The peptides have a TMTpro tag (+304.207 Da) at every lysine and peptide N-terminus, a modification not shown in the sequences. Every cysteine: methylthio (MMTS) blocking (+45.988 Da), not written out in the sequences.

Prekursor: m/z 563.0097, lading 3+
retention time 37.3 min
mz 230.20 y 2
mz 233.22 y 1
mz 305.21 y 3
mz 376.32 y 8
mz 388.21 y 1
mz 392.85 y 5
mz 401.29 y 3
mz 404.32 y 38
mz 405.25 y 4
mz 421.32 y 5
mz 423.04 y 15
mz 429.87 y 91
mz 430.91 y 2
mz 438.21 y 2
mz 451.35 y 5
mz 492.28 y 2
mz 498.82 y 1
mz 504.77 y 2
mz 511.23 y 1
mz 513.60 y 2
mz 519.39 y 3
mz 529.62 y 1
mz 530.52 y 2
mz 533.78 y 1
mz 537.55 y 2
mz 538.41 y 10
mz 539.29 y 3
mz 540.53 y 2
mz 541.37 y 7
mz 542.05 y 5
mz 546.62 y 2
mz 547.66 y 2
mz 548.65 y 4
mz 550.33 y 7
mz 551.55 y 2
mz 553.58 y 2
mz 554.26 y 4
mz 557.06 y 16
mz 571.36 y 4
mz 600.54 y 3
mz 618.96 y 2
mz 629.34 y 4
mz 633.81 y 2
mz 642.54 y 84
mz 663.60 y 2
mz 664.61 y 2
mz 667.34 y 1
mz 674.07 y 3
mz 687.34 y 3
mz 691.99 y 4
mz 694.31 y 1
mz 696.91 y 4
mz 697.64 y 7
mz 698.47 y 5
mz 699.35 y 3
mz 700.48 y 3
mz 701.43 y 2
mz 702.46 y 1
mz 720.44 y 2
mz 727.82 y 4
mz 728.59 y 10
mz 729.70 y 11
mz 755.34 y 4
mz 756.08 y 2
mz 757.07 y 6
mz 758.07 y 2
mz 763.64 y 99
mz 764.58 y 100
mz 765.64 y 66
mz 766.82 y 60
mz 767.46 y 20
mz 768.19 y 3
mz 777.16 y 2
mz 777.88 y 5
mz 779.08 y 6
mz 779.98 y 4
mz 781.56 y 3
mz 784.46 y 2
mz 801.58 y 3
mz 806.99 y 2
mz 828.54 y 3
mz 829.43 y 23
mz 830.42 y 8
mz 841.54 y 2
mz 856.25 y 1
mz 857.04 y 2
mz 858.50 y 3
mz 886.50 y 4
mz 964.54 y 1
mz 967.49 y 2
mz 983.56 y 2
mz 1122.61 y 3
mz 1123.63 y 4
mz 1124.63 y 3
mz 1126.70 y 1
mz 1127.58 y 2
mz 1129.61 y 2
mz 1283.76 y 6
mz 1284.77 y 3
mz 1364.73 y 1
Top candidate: VPQAEGPPKR
Probability correct: 0.99
Modified residues: only the fixed ones | Formula: C63[13C]14H129N17[15N]4O20 | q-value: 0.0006 | Taxon: Homo sapiens | Neutral mass: 1686.007 Da | Order not fixed by the main ion series: P2-Q3, A4-E5, P8-K9
Marked peaks: 376.32 is a1; 404.32 is b1; 405.25 is b1+i; 423.04 is y9-H2O³⁺ or y9-NH3³⁺; 429.87 is y5²⁺; 557.06 is prec-H2O³⁺; 629.34 is b3; 642.54 is y9²⁺; 757.07 is b9²⁺; 801.58 is y4; 829.43 is b5; 830.42 is b5+i; 858.50 is y5; 886.50 is b6; 983.56 is b7; 1283.76 is y9; 1284.77 is y9+i

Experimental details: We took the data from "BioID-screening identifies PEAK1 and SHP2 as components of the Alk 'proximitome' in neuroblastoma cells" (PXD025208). organism=Homo sapiens. Sample conditions: strain: neuroblastoma cell line expressing inducible ALK-BirA*; material: cells; extract: streptavidin pull-down of biotinylated proteins. Proteins were cut into peptides with trypsin. Instrument = Orbitrap Fusion Lumos; fragmentation = CID. Expect fragment mass errors of up to 0.5 m/z.